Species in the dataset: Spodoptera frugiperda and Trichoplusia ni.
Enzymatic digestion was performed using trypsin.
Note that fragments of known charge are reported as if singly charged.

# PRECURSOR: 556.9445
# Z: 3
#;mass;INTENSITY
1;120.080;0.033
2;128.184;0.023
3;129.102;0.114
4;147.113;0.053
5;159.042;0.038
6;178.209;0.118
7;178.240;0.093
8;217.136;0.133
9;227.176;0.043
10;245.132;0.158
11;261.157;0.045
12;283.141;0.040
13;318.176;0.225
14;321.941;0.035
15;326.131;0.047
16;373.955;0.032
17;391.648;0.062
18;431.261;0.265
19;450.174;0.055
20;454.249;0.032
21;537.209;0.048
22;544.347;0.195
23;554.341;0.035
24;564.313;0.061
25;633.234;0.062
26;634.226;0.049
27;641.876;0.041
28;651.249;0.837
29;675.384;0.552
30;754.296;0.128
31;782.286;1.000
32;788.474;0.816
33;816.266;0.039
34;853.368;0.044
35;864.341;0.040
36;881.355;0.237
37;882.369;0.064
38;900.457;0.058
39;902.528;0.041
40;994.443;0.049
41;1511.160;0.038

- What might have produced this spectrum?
  [Gln->pyro-Glu]-QHSNSNMVIMLIGNK (almost certain, 99%)

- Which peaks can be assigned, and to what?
  147.11 (y1) | 261.16 (y2) | 318.18 (y3) | 431.26 (y4) | 544.35 (y5) | 675.38 (y6) | 788.47 (y7) | 450.17 (b4) | 537.21 (b5) | 651.25 (b6) | 326.13 (b6++) | 782.29 (b7) | 391.65 (b7++) | 881.36 (b8) | 994.44 (b9) | 129.10 (y1-H2O) | 633.23 (b6-H2O) | 634.23 (b6-NH3) | 864.34 (b8-NH3) | 754.30 (a7) | 853.37 (a8) | 217.14 (int. IM-CO) | 227.18 (int. LI) | 245.13 (int. IM)

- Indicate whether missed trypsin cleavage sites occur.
  No site was missed.

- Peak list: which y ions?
  y1, y2, y3, y4, y5, y6 and y7.

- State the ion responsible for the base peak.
  Ion b7 is the peak at m/z 782.286: the first 7 residues (QHSNSNM), charge 1+.